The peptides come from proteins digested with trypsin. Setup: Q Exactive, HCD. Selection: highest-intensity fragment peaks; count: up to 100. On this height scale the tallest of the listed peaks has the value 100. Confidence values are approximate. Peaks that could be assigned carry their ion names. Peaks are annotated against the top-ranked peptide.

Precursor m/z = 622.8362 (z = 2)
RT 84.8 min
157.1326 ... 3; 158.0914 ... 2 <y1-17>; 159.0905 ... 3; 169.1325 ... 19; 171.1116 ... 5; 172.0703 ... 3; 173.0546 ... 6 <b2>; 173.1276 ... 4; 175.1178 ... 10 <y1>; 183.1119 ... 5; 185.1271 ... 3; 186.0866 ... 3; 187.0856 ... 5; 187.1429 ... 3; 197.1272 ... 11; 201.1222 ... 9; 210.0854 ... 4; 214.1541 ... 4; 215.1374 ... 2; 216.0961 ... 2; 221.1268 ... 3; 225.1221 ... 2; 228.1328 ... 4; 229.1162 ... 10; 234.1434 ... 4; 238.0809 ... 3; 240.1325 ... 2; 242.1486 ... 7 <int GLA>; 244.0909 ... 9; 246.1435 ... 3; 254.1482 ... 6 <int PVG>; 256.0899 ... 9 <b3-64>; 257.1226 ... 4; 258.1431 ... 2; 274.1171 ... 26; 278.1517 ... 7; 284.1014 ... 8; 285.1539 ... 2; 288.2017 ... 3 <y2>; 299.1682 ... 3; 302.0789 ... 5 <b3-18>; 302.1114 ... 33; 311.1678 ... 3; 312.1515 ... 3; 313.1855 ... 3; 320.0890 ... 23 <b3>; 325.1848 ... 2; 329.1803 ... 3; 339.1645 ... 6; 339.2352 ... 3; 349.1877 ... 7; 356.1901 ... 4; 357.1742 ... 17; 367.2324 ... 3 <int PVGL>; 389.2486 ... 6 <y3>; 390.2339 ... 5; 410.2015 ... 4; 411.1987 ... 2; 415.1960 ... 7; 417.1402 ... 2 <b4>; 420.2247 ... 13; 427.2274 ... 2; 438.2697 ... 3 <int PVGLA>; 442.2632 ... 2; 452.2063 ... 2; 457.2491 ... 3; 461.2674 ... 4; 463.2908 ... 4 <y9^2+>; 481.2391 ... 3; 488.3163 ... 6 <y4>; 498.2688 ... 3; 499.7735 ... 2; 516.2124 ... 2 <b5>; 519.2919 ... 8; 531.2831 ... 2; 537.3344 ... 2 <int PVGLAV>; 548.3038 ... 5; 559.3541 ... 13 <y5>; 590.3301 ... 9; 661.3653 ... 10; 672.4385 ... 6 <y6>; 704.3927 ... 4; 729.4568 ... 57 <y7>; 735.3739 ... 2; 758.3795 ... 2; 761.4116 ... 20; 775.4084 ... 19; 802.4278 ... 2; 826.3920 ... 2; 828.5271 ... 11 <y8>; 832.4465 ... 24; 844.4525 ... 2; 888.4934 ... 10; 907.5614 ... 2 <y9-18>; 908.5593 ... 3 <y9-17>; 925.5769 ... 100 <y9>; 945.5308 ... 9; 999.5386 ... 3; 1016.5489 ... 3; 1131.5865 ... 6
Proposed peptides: {"DGM[Oxidation]PVGLAVTLR": "firm"}
Mods: oxidation on M3; Elemental formula: C53H93N15O17S; Calculated monoisotopic mass: 1243.6595 Da; Mass error: -1.3 ppm; Explained intensity: 39%; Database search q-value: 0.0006; Order not fixed by the main ion series: D1-G2